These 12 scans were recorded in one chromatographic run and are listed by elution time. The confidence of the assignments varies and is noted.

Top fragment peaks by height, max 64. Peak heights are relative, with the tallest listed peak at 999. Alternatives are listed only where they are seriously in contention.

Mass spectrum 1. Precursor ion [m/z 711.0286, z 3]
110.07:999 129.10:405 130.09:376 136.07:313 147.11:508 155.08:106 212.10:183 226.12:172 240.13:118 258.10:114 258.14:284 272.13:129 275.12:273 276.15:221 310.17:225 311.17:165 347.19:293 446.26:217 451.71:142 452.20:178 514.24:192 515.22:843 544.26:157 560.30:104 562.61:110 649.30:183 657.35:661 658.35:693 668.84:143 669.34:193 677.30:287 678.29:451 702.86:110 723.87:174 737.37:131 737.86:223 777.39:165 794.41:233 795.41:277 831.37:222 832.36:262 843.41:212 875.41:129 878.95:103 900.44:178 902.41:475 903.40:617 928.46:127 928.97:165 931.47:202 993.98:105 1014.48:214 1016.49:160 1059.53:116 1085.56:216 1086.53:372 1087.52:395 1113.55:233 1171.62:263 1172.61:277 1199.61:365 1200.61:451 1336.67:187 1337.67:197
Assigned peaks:
110.07	immonium H
129.10	y(1)-H2O
130.09	y(1)-NH3
136.07	immonium Y
147.11	y(1)
155.08	int(PG)
212.10	int(PN)
226.12	int(PGA)
258.14	y(2)-H2O
272.13	b(2)
275.12	int(HH)
276.15	y(2)
311.17	int(PNV)
347.19	y(3)
446.26	y(4)
452.20	b(8)++
515.22	b(4)
544.26	b(10)++
560.30	y(5)
657.35	y(6)
669.34	b(12)++
678.29	b(5)
737.86	b(13)++
777.39	y(7)-NH3
794.41	y(7)
832.36	b(7)
843.41	b(15)++
903.40	b(8)
928.46	b(17)++
928.97	b(17)++ isotope
931.47	y(8)
1016.49	b(9)
1087.52	b(10)
1172.61	a(11)
1200.61	b(11)
1337.67	b(12)
Peptide: RDQN[Deamidated]YPGAIAIHHPNVAEK
Estimated probability: 0.95
Alternative assignments: none close
Precursor error: +1.6 ppm
Cleavages seen: 15 of 18

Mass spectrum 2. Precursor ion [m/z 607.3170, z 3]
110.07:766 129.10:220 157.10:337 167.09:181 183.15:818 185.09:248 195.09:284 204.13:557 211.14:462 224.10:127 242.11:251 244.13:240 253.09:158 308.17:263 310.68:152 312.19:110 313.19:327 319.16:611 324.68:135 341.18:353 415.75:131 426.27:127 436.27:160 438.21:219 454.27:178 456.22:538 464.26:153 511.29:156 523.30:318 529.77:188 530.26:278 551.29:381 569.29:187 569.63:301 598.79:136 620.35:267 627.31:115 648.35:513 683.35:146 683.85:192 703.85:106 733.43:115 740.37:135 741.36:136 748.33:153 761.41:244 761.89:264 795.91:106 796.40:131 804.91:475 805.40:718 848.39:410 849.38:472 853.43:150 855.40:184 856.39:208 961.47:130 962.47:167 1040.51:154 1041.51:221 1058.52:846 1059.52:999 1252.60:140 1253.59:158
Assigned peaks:
110.07	immonium H
129.10	y(1)-H2O
157.10	int(GV)
167.09	int(GH-CO)
183.15	a(2)
185.09	int(PS)
195.09	int(GH)
204.13	y(2)
211.14	b(2)
224.10	int(PSG-H2O)
242.11	int(PSG)
244.13	int(SGV)
253.09	int(HN[Deamidated])
308.17	int(IGH)
312.19	int(PIT)
319.16	y(3)
341.18	int(PSGV)
426.27	a(5)
438.21	y(4)-H2O
454.27	b(5)
456.22	y(4)
511.29	int(PSGVIG)
530.26	y(9)++
569.63	y(16)+++
598.79	y(10)++
627.31	y(11)++
683.85	y(12)++
741.36	int(PITYEH)
748.33	y(6)
761.89	y(14)++
796.40	y(15)-H2O++
805.40	y(15)++
849.38	y(7)
962.47	y(8)
1041.51	y(9)-H2O
1059.52	y(9)
1253.59	y(11)
Peptide: LPSGVIGHPITYEHN[Deamidated]GK
Estimated probability: 0.99
Alternative assignments: none close
Precursor error: +1.5 ppm
Cleavages seen: 13 of 16

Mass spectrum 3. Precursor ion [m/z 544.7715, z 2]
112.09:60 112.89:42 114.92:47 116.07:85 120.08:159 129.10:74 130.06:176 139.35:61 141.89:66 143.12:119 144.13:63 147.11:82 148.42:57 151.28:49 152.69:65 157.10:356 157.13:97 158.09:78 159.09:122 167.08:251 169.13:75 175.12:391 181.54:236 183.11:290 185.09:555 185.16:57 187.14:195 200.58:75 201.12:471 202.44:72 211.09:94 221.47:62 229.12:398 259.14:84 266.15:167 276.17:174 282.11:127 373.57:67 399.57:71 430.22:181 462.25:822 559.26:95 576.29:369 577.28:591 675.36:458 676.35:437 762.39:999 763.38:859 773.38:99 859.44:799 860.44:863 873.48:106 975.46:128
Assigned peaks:
112.09	immonium R-NH3
157.10	int(PS-CO)
158.09	y(1)-NH3
159.09	immonium W
167.08	int(PS-H2O)
175.12	y(1)
185.09	int(PS)
201.12	a(2)
229.12	b(2)
259.14	y(2)-NH3
276.17	y(2)
462.25	y(3)
559.26	y(4)-H2O
577.28	y(4)
676.35	y(5)
763.38	y(6)
860.44	y(7)
975.46	y(8)
Peptide: IDPSVN[Deamidated]WTR
Estimated probability: 0.95
Alternative assignments: none close
Precursor error: -1.3 ppm
Cleavages seen: 8 of 8

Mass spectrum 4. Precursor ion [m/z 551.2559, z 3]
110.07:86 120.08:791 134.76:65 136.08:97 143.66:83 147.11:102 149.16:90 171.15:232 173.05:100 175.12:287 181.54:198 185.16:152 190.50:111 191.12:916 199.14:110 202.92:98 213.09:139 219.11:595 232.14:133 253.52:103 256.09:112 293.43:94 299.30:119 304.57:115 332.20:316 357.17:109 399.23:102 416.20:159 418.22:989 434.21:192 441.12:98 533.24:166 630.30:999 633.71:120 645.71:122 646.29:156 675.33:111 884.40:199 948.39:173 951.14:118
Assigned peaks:
120.08	immonium F
173.05	int(N[Deamidated]G)
175.12	y(1)
191.12	a(2)
213.09	int(PD)
219.11	b(2)
232.14	y(2)
332.20	b(3)
418.22	y(3)
533.24	y(4)
630.30	y(5)
884.40	y(9)-CH4SO
948.39	y(9)
Peptide: AFIVN[Deamidated]GTGGGM[Oxidation]PDWGR
Estimated probability: 0.90
Alternative assignments: none close
Precursor error: -0.1 ppm
Cleavages seen: 8 of 15

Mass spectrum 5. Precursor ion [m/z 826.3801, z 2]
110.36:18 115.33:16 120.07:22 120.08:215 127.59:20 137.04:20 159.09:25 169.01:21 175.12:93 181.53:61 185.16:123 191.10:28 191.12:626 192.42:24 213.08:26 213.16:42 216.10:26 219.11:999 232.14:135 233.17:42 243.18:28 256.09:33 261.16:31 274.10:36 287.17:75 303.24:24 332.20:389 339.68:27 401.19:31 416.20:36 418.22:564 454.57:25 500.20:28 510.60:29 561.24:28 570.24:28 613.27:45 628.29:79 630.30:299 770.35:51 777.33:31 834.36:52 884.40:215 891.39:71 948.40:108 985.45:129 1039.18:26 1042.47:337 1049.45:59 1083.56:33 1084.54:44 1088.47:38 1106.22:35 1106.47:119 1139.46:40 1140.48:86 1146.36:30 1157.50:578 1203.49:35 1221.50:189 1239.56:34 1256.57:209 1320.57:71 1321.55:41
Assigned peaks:
120.08	immonium F
159.09	immonium W
175.12	y(1)
185.16	int(IV-CO)
191.12	a(2)
213.16	int(IV)
216.10	int(GTG)
219.11	b(2)
232.14	y(2)
233.17	int(FI-CO)
256.09	int(N[Deamidated]GT-H2O)
261.16	int(FI)
274.10	int(N[Deamidated]GT)
332.20	b(3)
401.19	y(3)-NH3
418.22	y(3)
613.27	y(5)-NH3
630.30	y(5)
777.33	y(6)
834.36	y(7)
884.40	y(9)-CH4SO
891.39	y(8)
948.40	y(9)
985.45	y(10)-CH4SO
1042.47	y(11)-CH4SO
1049.45	y(10)
1088.47	y(11)-H2O
1106.47	y(11)
1157.50	y(12)-CH4SO
1203.49	y(12)-H2O
1221.50	y(12)
1256.57	y(13)-CH4SO
1320.57	y(13)
Peptide: AFIVN[Deamidated]GTGGGM[Oxidation]PDWGR
Estimated probability: 0.90
Alternative assignments: none close
Precursor error: -0.2 ppm
Cleavages seen: 13 of 15

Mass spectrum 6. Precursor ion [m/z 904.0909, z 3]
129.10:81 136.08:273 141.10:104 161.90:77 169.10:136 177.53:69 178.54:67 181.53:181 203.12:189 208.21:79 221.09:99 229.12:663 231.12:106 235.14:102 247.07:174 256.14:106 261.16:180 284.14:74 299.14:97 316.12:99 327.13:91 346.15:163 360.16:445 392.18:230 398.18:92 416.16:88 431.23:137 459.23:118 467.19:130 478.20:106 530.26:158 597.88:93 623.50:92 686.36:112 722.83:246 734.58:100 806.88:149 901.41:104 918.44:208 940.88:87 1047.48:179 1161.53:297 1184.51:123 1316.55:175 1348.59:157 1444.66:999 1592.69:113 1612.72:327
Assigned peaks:
129.10	y(1)-H2O
136.08	immonium Y
141.10	int(PA-CO)
169.10	int(PA)
221.09	int(YG)
229.12	b(2)
256.14	int(PW-CO)
261.16	y(2)
284.14	int(PW)
299.14	int(YY-CO)
327.13	int(YY)
398.18	int(PWN)
530.26	y(5)
686.36	y(6)
722.83	y(12)++
806.88	y(14)++
901.41	y(8)-NH3
918.44	y(8)
1047.48	y(9)
1161.53	y(10)
1444.66	y(12)
Peptide: LDLIYYGSGN[Deamidated]PAPWNETMRPGDNK as its M+1 isotope
Estimated probability: 0.85
Alternative assignments: none close
Cleavages seen: 9 of 23

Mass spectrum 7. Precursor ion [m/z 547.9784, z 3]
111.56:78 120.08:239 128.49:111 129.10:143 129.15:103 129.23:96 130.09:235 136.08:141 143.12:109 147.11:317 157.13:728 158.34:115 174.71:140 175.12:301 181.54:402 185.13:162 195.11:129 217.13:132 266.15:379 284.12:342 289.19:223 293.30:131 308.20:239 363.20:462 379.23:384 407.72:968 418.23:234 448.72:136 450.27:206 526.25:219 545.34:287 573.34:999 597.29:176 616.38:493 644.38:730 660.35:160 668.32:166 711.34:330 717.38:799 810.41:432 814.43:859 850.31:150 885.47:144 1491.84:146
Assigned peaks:
129.10	y(1)-H2O
130.09	y(1)-NH3
147.11	y(1)
157.13	a(2)
185.13	b(2)
195.11	int(PP)
266.15	int(PPA)
284.12	int(PGE)
289.19	y(3)
308.20	int(LPP)
363.20	int(PPAP)
379.23	b(4)
407.72	y(8)++
418.23	y(4)
450.27	b(5)
526.25	int(PGELE)
573.34	int(PPAPPL)
616.38	a(7)
644.38	b(7)
660.35	y(6)
717.38	y(7)
814.43	y(8)
885.47	y(9)
Peptide: ALPPAPPLAPGELEAAK
Estimated probability: 0.99
Alternative assignments: none close
Precursor error: -0.2 ppm
Cleavages seen: 11 of 16

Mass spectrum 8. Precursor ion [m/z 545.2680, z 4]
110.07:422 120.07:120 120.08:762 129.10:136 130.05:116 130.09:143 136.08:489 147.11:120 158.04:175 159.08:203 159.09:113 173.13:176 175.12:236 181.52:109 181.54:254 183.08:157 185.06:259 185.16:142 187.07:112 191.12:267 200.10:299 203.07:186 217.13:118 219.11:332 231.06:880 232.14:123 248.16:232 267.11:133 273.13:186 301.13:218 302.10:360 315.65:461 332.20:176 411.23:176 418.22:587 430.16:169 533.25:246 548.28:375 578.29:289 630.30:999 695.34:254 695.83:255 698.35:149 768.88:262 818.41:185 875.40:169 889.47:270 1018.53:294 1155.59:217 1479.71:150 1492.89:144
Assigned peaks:
110.07	immonium H
120.08	immonium F
129.10	y(1)-H2O
130.09	y(1)-NH3
136.08	immonium Y
147.11	y(1)
248.16	y(2)
302.10	int(N[Deamidated]DA)
411.23	y(3)
430.16	int(N[Deamidated]DAQ)
548.28	y(4)
578.29	y(9)++
695.34	y(11)++
768.88	y(12)++
818.41	y(13)++
875.40	b(15)-H2O++
889.47	y(7)
1018.53	y(8)
1155.59	y(9)
Peptide: LN[Deamidated]DAQVFAYHELIDHYTK
Estimated probability: 0.85
Alternative assignments: LNDAQ[Deamidated]VFAYHELIDHYTK (0.05)
Precursor error: -0.0 ppm
Cleavages seen: 10 of 17

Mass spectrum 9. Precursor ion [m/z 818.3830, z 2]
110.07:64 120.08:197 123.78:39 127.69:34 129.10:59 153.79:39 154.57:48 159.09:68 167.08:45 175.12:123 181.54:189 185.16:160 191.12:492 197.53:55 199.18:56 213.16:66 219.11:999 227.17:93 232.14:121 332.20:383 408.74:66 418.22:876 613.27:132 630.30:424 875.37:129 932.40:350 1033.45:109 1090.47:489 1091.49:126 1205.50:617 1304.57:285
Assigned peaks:
120.08	immonium F
159.09	immonium W
175.12	y(1)
185.16	int(IV-CO)
191.12	a(2)
213.16	int(IV)
219.11	b(2)
232.14	y(2)
332.20	b(3)
418.22	y(3)
613.27	y(5)-NH3
630.30	y(5)
932.40	y(9)
1033.45	y(10)
1090.47	y(11)
1205.50	y(12)
1304.57	y(13)
Peptide: AFIVN[Deamidated]GTGGGMPDWGR
Estimated probability: 0.90
Alternative assignments: none close
Precursor error: +0.2 ppm
Cleavages seen: 10 of 15

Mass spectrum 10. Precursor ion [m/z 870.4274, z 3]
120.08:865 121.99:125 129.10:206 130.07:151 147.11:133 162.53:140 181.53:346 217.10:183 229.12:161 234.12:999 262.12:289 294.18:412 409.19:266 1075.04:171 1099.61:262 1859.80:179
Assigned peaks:
120.08	immonium F
129.10	y(1)-H2O
147.11	y(1)
234.12	a(2)
262.12	b(2)
294.18	y(2)
409.19	b(3)
1099.61	y(10)
Peptide: NFFGVSNN[Deamidated]TQGELTHQGIAEAVFK
Estimated probability: 0.25
Alternative assignments: NFFGVSN[Deamidated]NTQGELTHQGIAEAVFK (0.25); NFFGVSNNTQ[Deamidated]GELTHQGIAEAVFK (0.05)

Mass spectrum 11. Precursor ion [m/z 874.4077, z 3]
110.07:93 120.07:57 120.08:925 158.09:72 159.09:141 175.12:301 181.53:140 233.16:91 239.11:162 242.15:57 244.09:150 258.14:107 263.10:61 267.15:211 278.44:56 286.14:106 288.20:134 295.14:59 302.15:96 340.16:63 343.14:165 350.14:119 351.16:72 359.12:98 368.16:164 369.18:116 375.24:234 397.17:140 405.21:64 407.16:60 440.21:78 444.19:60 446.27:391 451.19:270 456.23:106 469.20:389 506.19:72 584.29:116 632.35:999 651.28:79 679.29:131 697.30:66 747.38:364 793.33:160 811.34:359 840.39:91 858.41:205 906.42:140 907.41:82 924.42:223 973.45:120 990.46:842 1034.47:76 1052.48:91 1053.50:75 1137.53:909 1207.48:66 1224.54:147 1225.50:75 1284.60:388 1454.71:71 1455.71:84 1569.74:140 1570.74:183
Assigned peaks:
110.07	immonium H
120.08	immonium F
158.09	y(1)-NH3
159.09	immonium W
175.12	y(1)
239.11	int(TH)
242.15	int(LQ)
244.09	int(QN[Deamidated])
263.10	int(FD)
267.15	int(FF-CO)
286.14	int(N[Deamidated]GL)
288.20	y(2)
295.14	int(FF)
340.16	a(3)
343.14	int(PMN)
350.14	b(3)-H2O
359.12	int(DQD)
368.16	b(3)
375.24	y(3)
397.17	b(7)-H2O++
444.19	int(TPMN)
446.27	y(4)
451.19	b(4)-H2O
456.23	int(PMNL)
469.20	b(4)
506.19	int(FDQD)
584.29	int(PMNLQ)
632.35	y(5)
679.29	b(6)-H2O
697.30	b(6)
747.38	y(6)
793.33	b(7)-H2O
811.34	b(7)
840.39	y(14)-H2O++
858.41	y(7)-NH3
906.42	b(8)-H2O
907.41	b(8)-NH3
924.42	b(8)
973.45	y(8)-NH3
990.46	y(8)
1034.47	b(9)-H2O
1052.48	b(9)
1137.53	y(9)
1224.54	b(11)
1284.60	y(10)
1454.71	y(12)
1455.71	y(12) isotope
1569.74	y(13)
1570.74	y(13) isotope
Peptide: ETHTPMNLQN[Deamidated]GLFFDQDWASLR
Estimated probability: 0.90
Alternative assignments: none close
Precursor error: -0.1 ppm
Cleavages seen: 17 of 21

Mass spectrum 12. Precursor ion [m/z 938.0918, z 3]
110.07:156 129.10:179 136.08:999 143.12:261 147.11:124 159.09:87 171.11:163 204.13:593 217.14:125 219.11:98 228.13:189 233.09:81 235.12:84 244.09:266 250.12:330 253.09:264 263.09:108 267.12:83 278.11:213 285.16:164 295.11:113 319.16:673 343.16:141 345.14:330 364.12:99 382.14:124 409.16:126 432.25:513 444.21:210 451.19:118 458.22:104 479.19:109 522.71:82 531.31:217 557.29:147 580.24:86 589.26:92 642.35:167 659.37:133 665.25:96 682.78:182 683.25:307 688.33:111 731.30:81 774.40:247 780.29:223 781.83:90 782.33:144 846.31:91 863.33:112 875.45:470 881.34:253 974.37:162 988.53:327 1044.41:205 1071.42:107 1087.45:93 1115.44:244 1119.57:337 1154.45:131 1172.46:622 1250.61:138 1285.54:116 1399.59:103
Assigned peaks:
110.07	immonium H
129.10	y(1)-H2O
136.08	immonium Y
147.11	y(1)
159.09	immonium W
171.11	a(2)
204.13	y(2)
228.13	int(IN)
235.12	int(PH)
244.09	int(DQ)
250.12	int(NY-CO)
253.09	int(HD)
263.09	int(MM)
267.12	int(YM-CO)
278.11	int(NY)
285.16	int(GIN)
295.11	int(YM)
319.16	y(3)
343.16	int(DQV)
345.14	int(TDQ)
364.12	int(HDE-H2O)
382.14	int(HDE)
409.16	int(NYM)
432.25	y(4)
444.21	int(TDQV)
451.19	b(4)
458.22	int(LTDQ)
479.19	int(PHDE)
522.71	b(8)++
531.31	y(5)
580.24	b(5)
642.35	y(6)-NH3
659.37	y(6)
774.40	y(7)
780.29	int(PHDEWD)
781.83	b(13)++
863.33	b(7)-H2O
875.45	y(8)
881.34	b(7)
988.53	y(9)
1044.41	b(8)
1087.45	a(9)
1115.44	b(9)
1119.57	y(10)
1154.45	b(10)-H2O
1172.46	b(10)
1250.61	y(11)
1285.54	b(11)
1399.59	b(12)
Peptide: TPHDEWDYAGINYMMLTDQVIN[Deamidated]GK
Estimated probability: 0.99
Alternative assignments: none close
Precursor error: +0.6 ppm
Cleavages seen: 19 of 23

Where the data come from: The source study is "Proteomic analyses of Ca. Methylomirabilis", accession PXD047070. The specimen is from Methylomirabilis (SeqCode). Proteomic profiling of a bioreactor enrichment culture of Candidatus Methylomirabilis performing methane-dependent complete denitrification. Per the protocol, three biological replicates were sampled at the enrichment stage (day 380) and at the purification stage (day 1330); only one run is deposited. The sample: treatment: methane-dependent complete denitrification; method: LC-MS/MS data-dependent acquisition. The digesting enzyme was trypsin. MS/MS fragmentation: HCD.